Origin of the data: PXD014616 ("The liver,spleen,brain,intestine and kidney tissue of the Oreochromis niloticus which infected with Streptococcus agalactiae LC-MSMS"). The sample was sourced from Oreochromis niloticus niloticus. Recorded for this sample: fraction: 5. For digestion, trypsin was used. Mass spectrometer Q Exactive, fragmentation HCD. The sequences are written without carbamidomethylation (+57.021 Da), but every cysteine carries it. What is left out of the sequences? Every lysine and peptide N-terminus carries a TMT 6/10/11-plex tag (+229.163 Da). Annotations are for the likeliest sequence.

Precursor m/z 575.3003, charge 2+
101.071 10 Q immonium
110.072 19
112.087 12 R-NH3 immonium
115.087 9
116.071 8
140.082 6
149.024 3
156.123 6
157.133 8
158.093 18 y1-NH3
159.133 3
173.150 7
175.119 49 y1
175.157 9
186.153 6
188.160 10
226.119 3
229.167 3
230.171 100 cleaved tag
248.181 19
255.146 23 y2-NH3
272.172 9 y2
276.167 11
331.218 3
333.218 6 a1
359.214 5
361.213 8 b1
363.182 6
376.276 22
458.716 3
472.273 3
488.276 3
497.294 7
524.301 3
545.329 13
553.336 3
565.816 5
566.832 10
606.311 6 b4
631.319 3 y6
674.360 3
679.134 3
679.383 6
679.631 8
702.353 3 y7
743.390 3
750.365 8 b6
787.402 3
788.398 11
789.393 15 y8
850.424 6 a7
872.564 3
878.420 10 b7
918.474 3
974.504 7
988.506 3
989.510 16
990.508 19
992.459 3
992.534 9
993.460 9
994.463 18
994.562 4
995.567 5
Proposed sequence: MSASSGQPR
Probability correct: 0.99
PTMs: only the fixed ones | Chemical formula: C43[13C]4H81N14[15N]O16S | Calculated mass: 1148.5811 Da | Share of listed intensity explained: 45% | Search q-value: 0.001 | Source protein: WD repeat and HMG-box DNA-binding protein 1 (WDHD1, I3JJ96) | Location: 941-949 | Organism: Oreochromis niloticus | Observed mass: 1148.586 Da | Order not shown by the fragments: S5-G6